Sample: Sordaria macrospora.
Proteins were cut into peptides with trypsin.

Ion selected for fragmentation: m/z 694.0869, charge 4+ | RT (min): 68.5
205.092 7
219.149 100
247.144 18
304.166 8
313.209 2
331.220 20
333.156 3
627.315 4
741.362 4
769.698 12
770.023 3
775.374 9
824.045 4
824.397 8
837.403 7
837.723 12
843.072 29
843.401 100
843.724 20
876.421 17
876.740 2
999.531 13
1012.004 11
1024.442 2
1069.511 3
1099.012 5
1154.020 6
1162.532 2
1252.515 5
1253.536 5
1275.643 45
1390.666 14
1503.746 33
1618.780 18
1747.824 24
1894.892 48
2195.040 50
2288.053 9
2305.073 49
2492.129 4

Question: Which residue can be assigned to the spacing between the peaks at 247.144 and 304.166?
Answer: The residue mass of glycine (G) is 57.021, which matches the gap of 57.022.

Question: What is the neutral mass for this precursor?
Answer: It is 2772.318 Da, since (m/z − 1.00728) × 4 gives that value.

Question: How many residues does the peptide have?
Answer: A total of 23 residues.

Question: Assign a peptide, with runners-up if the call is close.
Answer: {"FVGFQGDKFEDLDFELQNPTDRR": "99%"}

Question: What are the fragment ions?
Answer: 219.15 -> a2+; 247.14 -> b2+; 304.17 -> b3+; 313.21 -> y2-H2O+; 331.22 -> y2+; 333.16 -> GFQ internal; 627.32 -> y5-NH3+; 741.36 -> y6-NH3+; 843.07 -> y21+++; 999.53 -> y8+; 1012.00 -> y16++; 1069.51 -> y17++; 1253.54 -> b11-NH3+; 1275.64 -> y10+; 1390.67 -> y11+; 1503.75 -> y12+; 1618.78 -> y13+; 1747.82 -> y14+; 1894.89 -> y15+; 2195.04 -> y18+; 2305.07 -> y19-H2O+

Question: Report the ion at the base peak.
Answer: You are looking at a2+ at m/z 219.149, which corresponds to the first 2 residues (FV), charge 1+, minus CO.

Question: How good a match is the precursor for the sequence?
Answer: Error +1.5 ppm vs. calculated m/z 694.0859.